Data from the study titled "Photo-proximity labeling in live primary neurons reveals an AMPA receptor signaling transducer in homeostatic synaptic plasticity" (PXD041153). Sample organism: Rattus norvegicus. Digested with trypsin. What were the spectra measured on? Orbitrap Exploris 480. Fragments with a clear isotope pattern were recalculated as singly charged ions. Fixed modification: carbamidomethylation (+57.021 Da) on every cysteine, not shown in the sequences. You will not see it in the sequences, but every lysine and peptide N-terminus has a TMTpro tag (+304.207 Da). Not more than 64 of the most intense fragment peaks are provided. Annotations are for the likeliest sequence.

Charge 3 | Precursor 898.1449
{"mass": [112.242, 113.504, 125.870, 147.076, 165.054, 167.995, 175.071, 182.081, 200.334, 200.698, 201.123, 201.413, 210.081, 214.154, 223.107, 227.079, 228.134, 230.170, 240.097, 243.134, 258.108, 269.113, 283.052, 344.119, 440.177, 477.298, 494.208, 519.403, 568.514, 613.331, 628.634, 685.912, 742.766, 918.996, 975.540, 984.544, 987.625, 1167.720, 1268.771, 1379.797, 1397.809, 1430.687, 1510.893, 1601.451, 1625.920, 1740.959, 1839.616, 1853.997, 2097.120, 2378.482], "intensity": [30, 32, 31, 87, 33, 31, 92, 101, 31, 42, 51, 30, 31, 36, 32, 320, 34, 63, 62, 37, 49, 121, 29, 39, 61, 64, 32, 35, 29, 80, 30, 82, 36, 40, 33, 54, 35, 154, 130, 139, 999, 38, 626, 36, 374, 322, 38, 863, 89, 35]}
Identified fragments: y1 at 182.081 | y2 at 269.113 | b3²⁺ at 477.298 | b5 at 1167.720 | b6 at 1268.771 | b7 at 1397.809 | b8 at 1510.893 | b9 at 1625.920 | b11 at 1853.997 | b7-H2O at 1379.797 | b11-NH3²⁺ at 918.996 | b12-NH3²⁺ at 975.540 | internal SS-CO at 147.076 | internal SS at 175.071 | internal IS at 201.123 | internal NI at 228.134 | internal EQ-H2O at 240.097 | internal EL at 243.134 | internal EQ at 258.108 | internal DNN at 344.119
Candidate: SKELTTEIDNNIEQISSY
Chance of being right: 0.99
Lower-ranked matches: none close
Elemental formula: C104[13C]14H192N24[15N]4O42 | Calculated mass: 2691.4100 Da | Mass error: +1.1 ppm | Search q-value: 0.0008 | Protein: Keratin, type I cytoskeletal 10 (KRT10, P13645) | Protein positions: 344-361 | Species: Homo sapiens | Precursor neutral mass: 2691.413 Da